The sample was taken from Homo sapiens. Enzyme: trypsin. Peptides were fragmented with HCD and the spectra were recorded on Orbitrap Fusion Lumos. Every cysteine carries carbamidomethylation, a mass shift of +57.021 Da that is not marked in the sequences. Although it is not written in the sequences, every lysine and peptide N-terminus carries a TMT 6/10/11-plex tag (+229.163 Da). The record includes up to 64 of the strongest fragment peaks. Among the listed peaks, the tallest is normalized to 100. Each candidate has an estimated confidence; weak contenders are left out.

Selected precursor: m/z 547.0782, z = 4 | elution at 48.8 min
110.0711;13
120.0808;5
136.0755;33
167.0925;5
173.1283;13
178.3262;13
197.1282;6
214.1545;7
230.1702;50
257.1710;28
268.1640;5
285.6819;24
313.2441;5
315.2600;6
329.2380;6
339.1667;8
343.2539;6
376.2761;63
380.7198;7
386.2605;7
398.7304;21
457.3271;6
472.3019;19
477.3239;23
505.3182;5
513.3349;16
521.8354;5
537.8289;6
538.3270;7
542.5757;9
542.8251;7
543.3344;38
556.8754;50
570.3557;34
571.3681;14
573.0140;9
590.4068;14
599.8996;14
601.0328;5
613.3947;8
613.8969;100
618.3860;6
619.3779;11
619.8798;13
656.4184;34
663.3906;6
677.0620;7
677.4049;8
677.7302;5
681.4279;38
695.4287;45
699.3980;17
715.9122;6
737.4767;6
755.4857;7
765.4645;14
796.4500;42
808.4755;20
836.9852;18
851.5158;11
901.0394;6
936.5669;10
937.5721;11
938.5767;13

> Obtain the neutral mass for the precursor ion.
It comes to 2184.284 Da, via (m/z − 1.00728) × 4.

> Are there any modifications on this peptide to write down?
No.

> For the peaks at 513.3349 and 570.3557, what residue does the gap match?
Between the peaks lies a gap of 57.0208, matching glycine (G), for which the residue mass is 57.0215.

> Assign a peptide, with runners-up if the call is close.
{"IEAIVKNYPEGHK": "firm, 99%"}

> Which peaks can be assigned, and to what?
immonium H 110.0711
immonium Y 136.0755
whole tag 230.1702
y2 2+ 257.1710
y3 2+ 285.6819
a1 315.2600
b1 343.2539
y1 376.2761
y5 2+ 398.7304
b2 472.3019
y2 513.3349
precursor-H2O 4+ 542.5757
precursor-NH3 4+ 542.8251
b3 543.3344
b6 2+ 556.8754
y3 570.3557
b7 2+ 613.8969
b4 656.4184
b8 2+ 695.4287
y4 699.3980
y8 2+ 715.9122
b5-H2O 737.4767
b5 755.4857
y5 796.4500
b10 2+ 808.4755
b11 2+ 836.9852

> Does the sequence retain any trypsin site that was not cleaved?
The sequence shows 1: after K6.